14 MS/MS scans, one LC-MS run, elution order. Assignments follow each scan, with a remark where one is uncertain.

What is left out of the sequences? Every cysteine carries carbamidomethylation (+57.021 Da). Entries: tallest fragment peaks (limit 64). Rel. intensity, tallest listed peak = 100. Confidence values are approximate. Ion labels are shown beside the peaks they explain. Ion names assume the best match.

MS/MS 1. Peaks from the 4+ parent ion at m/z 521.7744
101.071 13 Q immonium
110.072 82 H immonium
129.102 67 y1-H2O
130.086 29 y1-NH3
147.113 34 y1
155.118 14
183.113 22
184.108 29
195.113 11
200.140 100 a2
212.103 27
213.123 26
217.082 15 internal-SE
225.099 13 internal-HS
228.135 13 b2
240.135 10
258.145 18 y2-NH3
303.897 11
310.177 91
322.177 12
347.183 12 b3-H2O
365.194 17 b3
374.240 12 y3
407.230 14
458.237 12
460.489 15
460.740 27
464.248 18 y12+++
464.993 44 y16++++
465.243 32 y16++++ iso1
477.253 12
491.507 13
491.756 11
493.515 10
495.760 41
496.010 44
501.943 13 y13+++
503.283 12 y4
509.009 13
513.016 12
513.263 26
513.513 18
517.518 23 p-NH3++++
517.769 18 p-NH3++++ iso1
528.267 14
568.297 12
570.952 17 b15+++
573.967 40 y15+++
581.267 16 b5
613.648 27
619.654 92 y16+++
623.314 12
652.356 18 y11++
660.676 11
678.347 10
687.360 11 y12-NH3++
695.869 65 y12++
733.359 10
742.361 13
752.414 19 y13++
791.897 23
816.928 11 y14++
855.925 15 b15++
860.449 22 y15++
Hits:
* NLHSEISGKRDKSEEVQK (confidence 99%)
Calculated mass: 2083.0658 Da
Precursor error: +1.3 ppm
Precursor neutral mass: 2083.068 Da

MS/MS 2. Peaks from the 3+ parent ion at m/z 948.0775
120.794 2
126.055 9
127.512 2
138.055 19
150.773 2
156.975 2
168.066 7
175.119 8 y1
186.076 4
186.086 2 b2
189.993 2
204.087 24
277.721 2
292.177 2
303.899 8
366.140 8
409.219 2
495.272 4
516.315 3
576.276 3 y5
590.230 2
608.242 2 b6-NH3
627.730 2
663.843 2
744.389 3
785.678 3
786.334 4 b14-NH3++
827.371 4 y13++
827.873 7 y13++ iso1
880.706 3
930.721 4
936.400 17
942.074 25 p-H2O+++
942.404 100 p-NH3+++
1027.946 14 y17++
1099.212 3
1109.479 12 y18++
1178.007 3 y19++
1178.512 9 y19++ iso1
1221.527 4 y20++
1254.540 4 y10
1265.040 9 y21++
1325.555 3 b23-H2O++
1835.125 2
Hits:
* QGQSSHYGQTDRQDQSYHYGQTDR (confidence 90%)
Calculated mass: 2841.2087 Da
Precursor error: +0.7 ppm
Precursor neutral mass: 2841.211 Da

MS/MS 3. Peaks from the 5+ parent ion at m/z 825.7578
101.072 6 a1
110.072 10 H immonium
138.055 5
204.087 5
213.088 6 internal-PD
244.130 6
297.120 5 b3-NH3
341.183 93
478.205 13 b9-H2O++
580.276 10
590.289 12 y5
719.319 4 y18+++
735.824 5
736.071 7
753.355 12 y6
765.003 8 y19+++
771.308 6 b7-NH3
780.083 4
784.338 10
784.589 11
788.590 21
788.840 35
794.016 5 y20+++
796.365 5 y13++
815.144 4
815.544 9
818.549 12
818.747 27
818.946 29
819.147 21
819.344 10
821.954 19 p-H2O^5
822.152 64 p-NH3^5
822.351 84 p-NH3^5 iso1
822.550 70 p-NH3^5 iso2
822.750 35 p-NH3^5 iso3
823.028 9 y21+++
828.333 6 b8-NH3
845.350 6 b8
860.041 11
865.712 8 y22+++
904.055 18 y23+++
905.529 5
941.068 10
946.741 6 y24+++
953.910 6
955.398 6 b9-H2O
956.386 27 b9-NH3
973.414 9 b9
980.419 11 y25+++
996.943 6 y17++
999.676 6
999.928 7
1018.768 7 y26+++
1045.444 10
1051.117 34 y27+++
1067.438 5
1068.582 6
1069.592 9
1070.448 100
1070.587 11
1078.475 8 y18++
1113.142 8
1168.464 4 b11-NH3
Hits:
* QGQSSHYGQPDTQDQSSHYGQTDRQDQSSHYGQTER with an M+1 precursor (confidence 90%)
Calculated mass: 4122.7309 Da
Precursor neutral mass: 4123.753 Da (M+1 peak)

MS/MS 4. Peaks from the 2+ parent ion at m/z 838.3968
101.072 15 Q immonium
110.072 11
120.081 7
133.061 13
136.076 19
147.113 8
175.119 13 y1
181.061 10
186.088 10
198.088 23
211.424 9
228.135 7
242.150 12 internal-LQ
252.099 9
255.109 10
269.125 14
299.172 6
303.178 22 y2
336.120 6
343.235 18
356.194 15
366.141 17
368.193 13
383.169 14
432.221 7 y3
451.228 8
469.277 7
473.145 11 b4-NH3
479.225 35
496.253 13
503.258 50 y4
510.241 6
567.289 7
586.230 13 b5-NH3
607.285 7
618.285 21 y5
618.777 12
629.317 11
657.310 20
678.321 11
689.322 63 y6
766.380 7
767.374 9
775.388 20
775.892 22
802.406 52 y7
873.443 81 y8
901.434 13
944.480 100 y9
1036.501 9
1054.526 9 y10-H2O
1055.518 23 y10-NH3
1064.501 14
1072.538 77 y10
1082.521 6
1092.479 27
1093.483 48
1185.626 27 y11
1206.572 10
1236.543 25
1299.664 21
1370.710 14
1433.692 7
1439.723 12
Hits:
* (carb)-QCASLQAAIADAEQR with an M+1 precursor (confidence 45%)
* (carb)-Q(deam)CASLQAAIADAEQR (confidence 45%)
Precursor neutral mass: 1674.779 Da (M+1 peak)

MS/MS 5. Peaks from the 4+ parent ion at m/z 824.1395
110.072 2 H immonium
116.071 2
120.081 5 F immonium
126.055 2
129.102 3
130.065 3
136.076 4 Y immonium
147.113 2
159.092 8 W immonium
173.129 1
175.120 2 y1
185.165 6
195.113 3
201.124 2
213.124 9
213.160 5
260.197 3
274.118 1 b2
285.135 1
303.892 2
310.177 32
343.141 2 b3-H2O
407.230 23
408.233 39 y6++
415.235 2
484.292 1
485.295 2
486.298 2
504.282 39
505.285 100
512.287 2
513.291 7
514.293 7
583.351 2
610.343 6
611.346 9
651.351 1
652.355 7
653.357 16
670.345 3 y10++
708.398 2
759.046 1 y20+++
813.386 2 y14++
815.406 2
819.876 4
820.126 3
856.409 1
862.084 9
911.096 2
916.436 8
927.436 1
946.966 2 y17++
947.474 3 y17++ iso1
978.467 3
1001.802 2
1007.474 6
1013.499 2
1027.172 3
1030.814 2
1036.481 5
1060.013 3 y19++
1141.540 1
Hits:
* WSSWYNGHRPEPGLGGGDFETFENLRQR with an M+1 precursor (confidence 55%)
* WSSWYN(deam)GHRPEPGLGGGDFETFENLRQR (confidence 30%)
Precursor neutral mass: 3292.529 Da (M+1 peak)

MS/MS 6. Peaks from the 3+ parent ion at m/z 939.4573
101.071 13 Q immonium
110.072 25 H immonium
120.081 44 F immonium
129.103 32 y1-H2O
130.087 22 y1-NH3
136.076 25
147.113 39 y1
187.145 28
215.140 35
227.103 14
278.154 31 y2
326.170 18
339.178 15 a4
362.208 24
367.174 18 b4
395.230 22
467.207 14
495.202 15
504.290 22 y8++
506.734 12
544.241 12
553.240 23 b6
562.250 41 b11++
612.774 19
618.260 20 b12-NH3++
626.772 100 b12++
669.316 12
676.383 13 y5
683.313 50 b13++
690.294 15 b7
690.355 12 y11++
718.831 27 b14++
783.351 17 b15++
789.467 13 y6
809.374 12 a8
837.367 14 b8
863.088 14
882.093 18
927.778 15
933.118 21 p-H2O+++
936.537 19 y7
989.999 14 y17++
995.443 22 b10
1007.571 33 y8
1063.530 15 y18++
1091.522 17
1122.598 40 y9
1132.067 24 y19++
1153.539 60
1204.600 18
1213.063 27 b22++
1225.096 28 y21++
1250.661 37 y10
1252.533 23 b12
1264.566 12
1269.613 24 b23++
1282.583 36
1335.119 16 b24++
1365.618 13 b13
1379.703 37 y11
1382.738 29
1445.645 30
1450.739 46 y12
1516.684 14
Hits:
* ATGHGEHFSAQELAEQDAFLREIMK with an M+1 precursor (confidence 90%)
Calculated mass: 2814.3395 Da
Precursor neutral mass: 2815.350 Da (M+1 peak)

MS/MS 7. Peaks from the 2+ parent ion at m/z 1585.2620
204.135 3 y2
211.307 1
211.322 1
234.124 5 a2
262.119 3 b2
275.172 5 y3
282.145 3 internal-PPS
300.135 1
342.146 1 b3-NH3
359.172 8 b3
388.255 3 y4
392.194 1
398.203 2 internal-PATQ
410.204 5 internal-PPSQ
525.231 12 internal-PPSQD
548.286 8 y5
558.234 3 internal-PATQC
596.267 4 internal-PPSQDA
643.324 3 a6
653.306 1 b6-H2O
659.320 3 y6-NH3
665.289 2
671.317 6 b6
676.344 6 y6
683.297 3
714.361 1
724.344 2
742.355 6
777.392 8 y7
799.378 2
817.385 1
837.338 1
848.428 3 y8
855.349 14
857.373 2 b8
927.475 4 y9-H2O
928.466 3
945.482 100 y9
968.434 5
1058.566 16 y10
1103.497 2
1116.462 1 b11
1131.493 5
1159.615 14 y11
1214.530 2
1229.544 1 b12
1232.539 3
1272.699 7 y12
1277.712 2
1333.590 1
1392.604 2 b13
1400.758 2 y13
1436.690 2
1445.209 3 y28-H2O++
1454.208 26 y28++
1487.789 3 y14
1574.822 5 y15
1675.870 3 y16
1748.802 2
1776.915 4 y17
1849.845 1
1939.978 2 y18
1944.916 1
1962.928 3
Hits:
* NFPPSQDASGDLYTTSSQLTLPATQCLAGK with an M+1 precursor (confidence 90%)
Calculated mass: 3167.5081 Da
Precursor neutral mass: 3168.509 Da (M+1 peak)

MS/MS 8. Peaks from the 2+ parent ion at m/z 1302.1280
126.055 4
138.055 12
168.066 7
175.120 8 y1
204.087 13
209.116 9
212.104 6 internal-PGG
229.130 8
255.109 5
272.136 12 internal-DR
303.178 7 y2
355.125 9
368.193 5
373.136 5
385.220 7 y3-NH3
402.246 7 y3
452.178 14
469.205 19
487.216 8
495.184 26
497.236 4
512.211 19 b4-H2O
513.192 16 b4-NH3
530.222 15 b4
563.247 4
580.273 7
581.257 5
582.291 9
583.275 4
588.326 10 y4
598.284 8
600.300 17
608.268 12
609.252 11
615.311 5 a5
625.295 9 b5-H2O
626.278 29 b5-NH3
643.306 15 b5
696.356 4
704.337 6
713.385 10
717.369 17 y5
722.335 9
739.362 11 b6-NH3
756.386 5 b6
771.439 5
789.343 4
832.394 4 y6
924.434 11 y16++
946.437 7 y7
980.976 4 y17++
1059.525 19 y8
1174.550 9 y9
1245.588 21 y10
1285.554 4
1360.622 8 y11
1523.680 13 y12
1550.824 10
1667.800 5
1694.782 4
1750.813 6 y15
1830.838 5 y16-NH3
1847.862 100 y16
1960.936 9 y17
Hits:
* EEDRIIPGGIYN(deam)ADLNDEWVQR (confidence 99%)
Calculated mass: 2602.2300 Da
Precursor error: +4.4 ppm
Precursor neutral mass: 2602.241 Da

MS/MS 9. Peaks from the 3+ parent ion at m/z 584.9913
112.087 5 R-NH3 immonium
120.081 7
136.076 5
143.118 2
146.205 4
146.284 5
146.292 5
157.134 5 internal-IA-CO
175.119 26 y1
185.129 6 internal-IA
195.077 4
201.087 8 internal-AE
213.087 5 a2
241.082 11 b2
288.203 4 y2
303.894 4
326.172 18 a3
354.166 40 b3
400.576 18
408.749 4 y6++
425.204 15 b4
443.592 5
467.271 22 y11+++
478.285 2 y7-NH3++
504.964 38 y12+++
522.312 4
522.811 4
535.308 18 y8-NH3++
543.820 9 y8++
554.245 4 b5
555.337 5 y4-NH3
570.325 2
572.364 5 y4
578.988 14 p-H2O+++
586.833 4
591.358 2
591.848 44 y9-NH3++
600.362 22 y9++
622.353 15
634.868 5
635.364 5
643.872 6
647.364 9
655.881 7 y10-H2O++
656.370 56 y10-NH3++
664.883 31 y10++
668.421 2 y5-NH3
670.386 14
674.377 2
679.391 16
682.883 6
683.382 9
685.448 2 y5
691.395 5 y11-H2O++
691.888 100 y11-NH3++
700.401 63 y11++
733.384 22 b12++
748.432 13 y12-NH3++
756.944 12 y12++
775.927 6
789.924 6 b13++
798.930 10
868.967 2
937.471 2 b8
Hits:
* (pyro)-QEIAEINRMIQRLR (confidence 99%)
Calculated mass: 1751.9465 Da
Precursor error: +3.2 ppm
Precursor neutral mass: 1751.952 Da

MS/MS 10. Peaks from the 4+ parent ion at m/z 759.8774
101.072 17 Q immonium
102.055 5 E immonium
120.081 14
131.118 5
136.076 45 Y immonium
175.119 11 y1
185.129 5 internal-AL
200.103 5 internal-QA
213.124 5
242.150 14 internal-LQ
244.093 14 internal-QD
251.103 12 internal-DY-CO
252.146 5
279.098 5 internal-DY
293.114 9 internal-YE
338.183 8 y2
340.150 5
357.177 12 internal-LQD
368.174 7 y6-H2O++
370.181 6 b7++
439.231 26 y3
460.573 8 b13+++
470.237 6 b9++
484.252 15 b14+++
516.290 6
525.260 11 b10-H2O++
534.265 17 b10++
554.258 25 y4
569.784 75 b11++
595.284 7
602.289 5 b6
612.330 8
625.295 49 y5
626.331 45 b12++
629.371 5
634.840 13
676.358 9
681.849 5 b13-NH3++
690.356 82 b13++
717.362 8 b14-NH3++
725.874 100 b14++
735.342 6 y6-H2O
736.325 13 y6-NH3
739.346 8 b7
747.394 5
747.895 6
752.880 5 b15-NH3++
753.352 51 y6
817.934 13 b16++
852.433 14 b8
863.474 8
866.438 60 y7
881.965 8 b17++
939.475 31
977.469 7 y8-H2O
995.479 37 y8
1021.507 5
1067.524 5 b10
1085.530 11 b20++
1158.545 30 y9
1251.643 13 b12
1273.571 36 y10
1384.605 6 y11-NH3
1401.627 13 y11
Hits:
* DRATASHLSQALQAALQDYELQADTYR with an M+1 precursor (confidence 90%)
Calculated mass: 3034.4744 Da
Precursor neutral mass: 3035.480 Da (M+1 peak)

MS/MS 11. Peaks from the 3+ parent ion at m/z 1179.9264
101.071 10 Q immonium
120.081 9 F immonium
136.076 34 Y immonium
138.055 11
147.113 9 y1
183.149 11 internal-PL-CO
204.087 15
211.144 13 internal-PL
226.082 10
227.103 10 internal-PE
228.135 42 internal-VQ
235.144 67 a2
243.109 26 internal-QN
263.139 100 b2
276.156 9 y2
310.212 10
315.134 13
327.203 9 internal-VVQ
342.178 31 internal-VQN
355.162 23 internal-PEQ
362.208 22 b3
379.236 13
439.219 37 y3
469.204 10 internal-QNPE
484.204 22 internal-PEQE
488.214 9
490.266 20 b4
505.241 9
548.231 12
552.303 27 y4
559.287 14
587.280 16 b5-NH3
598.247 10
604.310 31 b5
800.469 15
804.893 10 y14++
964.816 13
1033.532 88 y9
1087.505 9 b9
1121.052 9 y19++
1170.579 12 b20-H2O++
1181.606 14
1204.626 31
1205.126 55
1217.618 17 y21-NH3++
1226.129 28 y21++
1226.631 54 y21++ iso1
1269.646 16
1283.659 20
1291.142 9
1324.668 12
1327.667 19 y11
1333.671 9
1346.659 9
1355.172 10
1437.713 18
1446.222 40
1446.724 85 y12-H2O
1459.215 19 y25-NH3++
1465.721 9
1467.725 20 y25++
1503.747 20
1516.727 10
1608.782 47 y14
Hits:
* YVVQNPEQEPLSQ(deam)FLRGSHFFPGNNVIYEK (confidence 85%)
Calculated mass: 3536.7365 Da
Precursor error: +5.9 ppm
Precursor neutral mass: 3536.757 Da

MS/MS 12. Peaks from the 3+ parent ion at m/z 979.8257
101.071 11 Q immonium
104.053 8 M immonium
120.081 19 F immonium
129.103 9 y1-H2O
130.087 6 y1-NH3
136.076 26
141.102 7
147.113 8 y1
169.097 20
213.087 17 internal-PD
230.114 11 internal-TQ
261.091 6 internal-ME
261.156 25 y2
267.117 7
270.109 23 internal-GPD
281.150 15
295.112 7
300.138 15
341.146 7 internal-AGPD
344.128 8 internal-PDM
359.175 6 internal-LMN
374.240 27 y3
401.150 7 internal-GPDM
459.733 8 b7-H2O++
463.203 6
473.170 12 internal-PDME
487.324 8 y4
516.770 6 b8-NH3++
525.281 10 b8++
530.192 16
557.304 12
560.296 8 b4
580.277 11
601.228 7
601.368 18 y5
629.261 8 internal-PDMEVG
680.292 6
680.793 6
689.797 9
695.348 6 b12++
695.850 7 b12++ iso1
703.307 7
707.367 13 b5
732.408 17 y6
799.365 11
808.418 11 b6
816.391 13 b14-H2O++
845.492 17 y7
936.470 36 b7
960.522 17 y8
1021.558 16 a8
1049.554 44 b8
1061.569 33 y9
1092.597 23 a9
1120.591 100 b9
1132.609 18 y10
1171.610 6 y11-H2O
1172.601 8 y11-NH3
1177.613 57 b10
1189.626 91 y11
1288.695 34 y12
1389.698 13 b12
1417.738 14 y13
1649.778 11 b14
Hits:
* FRQQFTQLAGPDMEVGATDLMNILNK (confidence 99%)
Calculated mass: 2936.4524 Da
Precursor error: +1.0 ppm
Precursor neutral mass: 2936.455 Da

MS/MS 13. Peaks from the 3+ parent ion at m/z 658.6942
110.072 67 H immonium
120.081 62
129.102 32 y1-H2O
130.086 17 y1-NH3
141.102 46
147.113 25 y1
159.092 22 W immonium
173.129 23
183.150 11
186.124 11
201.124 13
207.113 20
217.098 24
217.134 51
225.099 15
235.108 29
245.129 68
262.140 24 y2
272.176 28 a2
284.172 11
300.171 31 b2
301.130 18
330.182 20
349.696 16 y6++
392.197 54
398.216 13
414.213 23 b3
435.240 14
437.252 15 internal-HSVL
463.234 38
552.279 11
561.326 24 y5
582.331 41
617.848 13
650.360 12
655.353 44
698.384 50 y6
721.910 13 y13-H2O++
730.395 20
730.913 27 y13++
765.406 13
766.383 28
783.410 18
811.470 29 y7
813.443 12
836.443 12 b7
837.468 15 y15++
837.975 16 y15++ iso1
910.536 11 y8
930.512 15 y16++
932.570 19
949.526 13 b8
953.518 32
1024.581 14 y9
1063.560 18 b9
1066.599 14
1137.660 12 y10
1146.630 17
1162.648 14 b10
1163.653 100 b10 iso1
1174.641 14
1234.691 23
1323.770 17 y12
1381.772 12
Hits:
* IWNVHSVLNVLHSLVDK with an M+1 precursor (confidence 90%)
Calculated mass: 1972.0894 Da
Precursor neutral mass: 1973.061 Da (M+1 peak)

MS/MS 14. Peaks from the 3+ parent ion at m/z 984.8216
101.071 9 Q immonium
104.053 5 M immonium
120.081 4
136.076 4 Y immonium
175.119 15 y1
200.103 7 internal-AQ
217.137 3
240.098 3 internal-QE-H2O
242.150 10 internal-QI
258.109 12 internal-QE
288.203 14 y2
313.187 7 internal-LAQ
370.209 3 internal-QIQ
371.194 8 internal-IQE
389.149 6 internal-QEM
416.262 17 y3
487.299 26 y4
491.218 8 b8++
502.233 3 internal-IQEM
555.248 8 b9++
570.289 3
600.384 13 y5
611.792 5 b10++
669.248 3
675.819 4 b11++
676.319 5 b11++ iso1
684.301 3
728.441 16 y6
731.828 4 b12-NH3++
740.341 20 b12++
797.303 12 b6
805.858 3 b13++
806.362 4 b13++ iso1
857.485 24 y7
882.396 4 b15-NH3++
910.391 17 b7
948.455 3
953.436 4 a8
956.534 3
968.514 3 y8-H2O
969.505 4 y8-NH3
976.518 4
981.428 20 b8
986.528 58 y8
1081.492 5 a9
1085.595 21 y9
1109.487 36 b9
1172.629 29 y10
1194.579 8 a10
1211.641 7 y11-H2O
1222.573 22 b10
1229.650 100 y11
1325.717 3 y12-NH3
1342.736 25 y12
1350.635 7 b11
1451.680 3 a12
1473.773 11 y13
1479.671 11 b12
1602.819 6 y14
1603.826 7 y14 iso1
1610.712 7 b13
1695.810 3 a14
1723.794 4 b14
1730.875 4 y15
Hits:
* GRYCMQ(deam)LAQIQEMIGSVEEQLAQLR (confidence 99%)
Calculated mass: 2951.4303 Da
Precursor error: +4.3 ppm
Precursor neutral mass: 2951.443 Da

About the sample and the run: Origin (species): Homo sapiens. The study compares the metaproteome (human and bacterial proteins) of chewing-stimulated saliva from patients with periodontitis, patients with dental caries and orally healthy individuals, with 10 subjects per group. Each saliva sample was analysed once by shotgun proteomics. Recorded for this sample: material: stimulated saliva; extract: LysC and trypsin digest; method: nano-LC C18 reversed phase, Q Exactive HF, top12 DDA HCD. Proteolysis was carried out with trypsin. Fragmentation was carried out by HCD.